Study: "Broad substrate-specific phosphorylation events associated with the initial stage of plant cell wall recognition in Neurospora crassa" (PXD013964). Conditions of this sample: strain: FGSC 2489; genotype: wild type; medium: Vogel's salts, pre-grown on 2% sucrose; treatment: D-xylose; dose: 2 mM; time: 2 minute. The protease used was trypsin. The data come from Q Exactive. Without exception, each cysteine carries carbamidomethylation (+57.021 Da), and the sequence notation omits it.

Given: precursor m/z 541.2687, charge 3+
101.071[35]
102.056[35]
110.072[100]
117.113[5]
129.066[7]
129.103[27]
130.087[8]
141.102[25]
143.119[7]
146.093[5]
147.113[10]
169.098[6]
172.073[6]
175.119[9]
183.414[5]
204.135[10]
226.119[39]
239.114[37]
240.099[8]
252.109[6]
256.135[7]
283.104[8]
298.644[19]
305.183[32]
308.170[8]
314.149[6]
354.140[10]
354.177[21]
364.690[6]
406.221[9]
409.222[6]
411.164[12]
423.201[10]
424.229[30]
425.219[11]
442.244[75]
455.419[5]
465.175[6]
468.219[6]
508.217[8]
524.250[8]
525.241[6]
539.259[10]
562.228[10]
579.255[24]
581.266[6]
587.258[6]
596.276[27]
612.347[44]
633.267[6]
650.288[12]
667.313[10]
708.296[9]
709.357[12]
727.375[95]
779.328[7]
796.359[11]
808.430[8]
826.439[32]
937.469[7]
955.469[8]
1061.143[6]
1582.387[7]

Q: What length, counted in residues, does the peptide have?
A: Number of residues: 16.

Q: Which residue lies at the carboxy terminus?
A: That is lysine (K).

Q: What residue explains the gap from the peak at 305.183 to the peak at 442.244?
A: Between the peaks lies a gap of 137.061, matching histidine (H), for which the residue mass is 137.059.

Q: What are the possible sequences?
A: APQQNGAEVDGIHTGK, probability 98%

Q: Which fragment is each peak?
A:
  101.071 Q immonium
  102.056 E immonium
  110.072 H immonium
  129.066 internal-GA
  129.103 y1-H2O
  130.087 y1-NH3
  141.102 a2
  147.113 y1
  169.098 b2
  172.073 internal-NG
  204.135 y2
  226.119 internal-PQ
  239.114 internal-HT
  305.183 y3
  308.170 internal-GIH
  354.177 internal-PQQ
  409.222 internal-GIHT
  423.201 internal-DGIH
  424.229 y4-H2O
  425.219 b4
  442.244 y4
  468.219 internal-PQQN
  525.241 internal-PQQNG
  539.259 b5
  579.255 b6-NH3
  596.276 b6
  612.347 y6
  650.288 b7-NH3
  667.313 b7
  709.357 y7-H2O
  727.375 y7
  779.328 b8-NH3
  796.359 b8
  808.430 y8-H2O
  826.439 y8
  937.469 y9-H2O

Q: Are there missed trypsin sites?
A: Zero.